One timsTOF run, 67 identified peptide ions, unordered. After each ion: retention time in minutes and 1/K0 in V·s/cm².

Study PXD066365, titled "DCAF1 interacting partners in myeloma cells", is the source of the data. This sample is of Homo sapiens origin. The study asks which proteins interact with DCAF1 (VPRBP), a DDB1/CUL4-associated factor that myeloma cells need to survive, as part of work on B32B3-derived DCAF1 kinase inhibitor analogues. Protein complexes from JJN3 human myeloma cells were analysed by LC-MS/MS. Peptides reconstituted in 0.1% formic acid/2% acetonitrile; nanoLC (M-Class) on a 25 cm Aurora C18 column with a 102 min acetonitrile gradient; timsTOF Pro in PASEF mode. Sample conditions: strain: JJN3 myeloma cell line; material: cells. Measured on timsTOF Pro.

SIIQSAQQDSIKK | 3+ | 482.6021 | 42.0 min | 0.757
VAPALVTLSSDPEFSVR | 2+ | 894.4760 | 93.6 min | 1.127
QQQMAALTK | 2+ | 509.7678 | 35.5 min | 0.856
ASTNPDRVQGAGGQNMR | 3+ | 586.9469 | 32.0 min | 0.785
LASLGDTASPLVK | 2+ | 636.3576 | 67.4 min | 0.917
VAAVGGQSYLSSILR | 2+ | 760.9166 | 90.1 min | 1.021
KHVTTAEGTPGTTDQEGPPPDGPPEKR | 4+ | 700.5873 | 36.9 min | 0.911
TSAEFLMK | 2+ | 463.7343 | 53.1 min | 0.779
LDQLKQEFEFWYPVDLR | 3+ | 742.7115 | 105.3 min | 0.873
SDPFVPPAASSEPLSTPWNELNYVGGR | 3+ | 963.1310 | 105.9 min | 0.985
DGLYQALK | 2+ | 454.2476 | 69.5 min | 0.801
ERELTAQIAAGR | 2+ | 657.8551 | 41.9 min | 0.926
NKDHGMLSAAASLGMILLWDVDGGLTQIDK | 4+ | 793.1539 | 118.7 min | 1.050
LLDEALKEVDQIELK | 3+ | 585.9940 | 95.7 min | 0.856
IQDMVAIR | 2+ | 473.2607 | 54.6 min | 0.800
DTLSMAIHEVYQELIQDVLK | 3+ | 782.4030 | 118.9 min | 0.996
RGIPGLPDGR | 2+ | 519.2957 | 47.7 min | 0.818
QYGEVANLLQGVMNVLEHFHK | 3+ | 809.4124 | 116.7 min | 1.009
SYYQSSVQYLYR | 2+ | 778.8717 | 72.7 min | 1.044
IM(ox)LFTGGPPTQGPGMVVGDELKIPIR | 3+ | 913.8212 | 101.9 min | 1.004
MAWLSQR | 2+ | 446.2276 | 55.2 min | 0.798
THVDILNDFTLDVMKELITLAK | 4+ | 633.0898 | 118.7 min | 0.882
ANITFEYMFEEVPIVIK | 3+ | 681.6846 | 112.0 min | 0.931
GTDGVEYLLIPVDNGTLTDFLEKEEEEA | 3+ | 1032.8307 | 115.5 min | 1.065
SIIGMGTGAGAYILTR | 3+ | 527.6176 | 92.3 min | 0.872
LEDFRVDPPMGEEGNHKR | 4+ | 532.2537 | 52.1 min | 0.844
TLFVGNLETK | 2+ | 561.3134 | 68.2 min | 0.887
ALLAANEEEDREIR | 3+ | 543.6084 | 51.5 min | 0.824
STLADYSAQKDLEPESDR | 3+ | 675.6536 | 58.8 min | 0.845
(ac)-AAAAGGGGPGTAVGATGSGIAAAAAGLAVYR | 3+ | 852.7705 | 104.3 min | 1.183
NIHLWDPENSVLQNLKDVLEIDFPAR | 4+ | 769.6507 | 115.8 min | 0.985
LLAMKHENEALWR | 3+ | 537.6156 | 57.0 min | 0.823
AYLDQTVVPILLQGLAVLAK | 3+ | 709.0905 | 119.0 min | 0.999
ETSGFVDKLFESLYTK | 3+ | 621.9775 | 103.4 min | 0.897
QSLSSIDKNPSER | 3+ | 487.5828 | 37.2 min | 0.742
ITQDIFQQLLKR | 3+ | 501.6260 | 89.7 min | 0.782
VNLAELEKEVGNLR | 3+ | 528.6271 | 60.6 min | 0.783
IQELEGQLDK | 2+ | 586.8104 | 49.9 min | 0.885
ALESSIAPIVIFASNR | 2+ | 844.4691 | 100.3 min | 1.069
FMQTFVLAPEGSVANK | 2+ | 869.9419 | 87.3 min | 1.083
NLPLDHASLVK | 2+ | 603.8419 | 55.8 min | 0.916
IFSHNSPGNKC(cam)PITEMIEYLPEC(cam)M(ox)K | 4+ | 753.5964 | 95.3 min | 0.966
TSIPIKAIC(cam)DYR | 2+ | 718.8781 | 82.3 min | 1.003
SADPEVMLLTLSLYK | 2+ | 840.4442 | 109.1 min | 1.064
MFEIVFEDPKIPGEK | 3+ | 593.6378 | 94.6 min | 0.871
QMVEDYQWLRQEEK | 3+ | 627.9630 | 70.2 min | 0.876
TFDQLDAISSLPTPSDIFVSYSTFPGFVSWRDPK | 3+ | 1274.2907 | 115.7 min | 1.175
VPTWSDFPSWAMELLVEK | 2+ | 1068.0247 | 118.0 min | 1.224
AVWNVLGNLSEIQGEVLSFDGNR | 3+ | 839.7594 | 115.2 min | 0.975
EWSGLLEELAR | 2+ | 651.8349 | 99.2 min | 0.935
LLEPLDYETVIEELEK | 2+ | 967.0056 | 111.6 min | 1.127
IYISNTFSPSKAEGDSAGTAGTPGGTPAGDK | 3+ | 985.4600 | 66.1 min | 0.975
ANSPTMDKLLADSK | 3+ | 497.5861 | 55.1 min | 0.809
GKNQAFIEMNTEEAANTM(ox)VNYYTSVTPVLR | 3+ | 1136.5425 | 103.6 min | 1.077
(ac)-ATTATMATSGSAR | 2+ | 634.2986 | 46.3 min | 0.973
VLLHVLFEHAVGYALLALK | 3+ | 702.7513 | 112.8 min | 0.940
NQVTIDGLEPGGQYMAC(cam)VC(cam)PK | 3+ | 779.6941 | 96.4 min | 0.963
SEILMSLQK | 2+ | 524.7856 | 63.6 min | 0.851
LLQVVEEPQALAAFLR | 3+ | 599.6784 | 108.6 min | 0.893
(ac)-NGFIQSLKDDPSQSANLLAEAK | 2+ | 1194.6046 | 98.4 min | 1.265
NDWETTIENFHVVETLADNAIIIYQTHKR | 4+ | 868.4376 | 111.3 min | 1.025
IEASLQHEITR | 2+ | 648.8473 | 45.6 min | 0.946
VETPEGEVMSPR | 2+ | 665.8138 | 55.5 min | 0.958
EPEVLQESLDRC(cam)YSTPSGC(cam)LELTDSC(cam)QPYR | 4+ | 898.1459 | 101.8 min | 1.000
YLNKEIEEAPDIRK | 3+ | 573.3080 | 50.1 min | 0.847
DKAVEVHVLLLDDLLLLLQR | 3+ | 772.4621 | 117.7 min | 0.931
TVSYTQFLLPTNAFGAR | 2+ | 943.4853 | 101.7 min | 1.120